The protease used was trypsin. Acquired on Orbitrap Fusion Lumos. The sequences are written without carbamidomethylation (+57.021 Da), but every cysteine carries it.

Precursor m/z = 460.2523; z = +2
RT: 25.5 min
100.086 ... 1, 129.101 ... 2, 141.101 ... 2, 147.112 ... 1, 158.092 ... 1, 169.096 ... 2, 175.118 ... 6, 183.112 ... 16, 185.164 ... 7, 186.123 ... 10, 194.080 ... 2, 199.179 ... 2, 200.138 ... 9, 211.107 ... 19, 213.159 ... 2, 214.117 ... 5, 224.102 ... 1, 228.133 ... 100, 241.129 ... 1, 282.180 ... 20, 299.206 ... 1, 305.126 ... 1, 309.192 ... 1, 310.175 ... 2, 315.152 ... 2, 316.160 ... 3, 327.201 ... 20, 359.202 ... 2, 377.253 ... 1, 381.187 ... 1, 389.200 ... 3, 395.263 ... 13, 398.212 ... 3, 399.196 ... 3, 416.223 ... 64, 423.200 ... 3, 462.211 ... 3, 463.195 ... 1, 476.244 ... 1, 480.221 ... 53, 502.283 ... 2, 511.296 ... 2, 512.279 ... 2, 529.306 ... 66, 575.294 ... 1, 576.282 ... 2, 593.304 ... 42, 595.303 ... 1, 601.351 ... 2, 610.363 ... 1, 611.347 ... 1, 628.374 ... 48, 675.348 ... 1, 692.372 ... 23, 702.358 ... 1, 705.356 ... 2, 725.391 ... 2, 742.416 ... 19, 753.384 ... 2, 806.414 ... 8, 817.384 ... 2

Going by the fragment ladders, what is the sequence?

Precursor m/z 460.2523, charge 2+, neutral mass 918.490 Da.

y-ion series, C-terminus onward, starting at 19.018 (water plus a proton):
y1 175.118: +156.100 = R
y3 423.200: +248.082 = perhaps M(+15.99) + T (order unknown)
y4 480.221: +57.021 = G
y5 593.304: +113.083 = L/I
y6 692.372: +99.068 = V
y7 806.414: +114.042 = N
MH+ minus the last y ion: 113.08 = L/I

Here is the b series, read from the N-terminus and starting from a proton (1.007):
b2 228.133: +227.126 = perhaps A + R, or L/I + N, or Q + V (order unknown)
b3 327.201: +99.068 = V

These singly charged ions give only part of the sequence: LNVLG[gap 248.082]R. Any L could be I.

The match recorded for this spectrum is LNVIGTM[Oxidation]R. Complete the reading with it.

248.082 Da is TM[Oxidation], whose residues add up to 248.083.
Whole peptide: calculated 918.496 Da, measured 918.490.

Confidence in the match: very high
What each peak is:
mz,ion
158.092,y1-NH3
175.118,y1
185.164,internal VI-CO
186.123,internal NV-CO
200.138,a2
211.107,b2-NH3
213.159,internal VI
214.117,internal NV
228.133,b2
299.206,a3
305.126,y2-NH3
309.192,b3-H2O
310.175,b3-NH3
327.201,b3
359.202,y3-CH4SO
416.223,y4-CH4SO
423.200,y3
462.211,y4-H2O
463.195,y4-NH3
480.221,y4
529.306,y5-CH4SO
575.294,y5-H2O
576.282,y5-NH3
593.304,y5
628.374,y6-CH4SO
675.348,y6-NH3
692.372,y6
742.416,y7-CH4SO
806.414,y7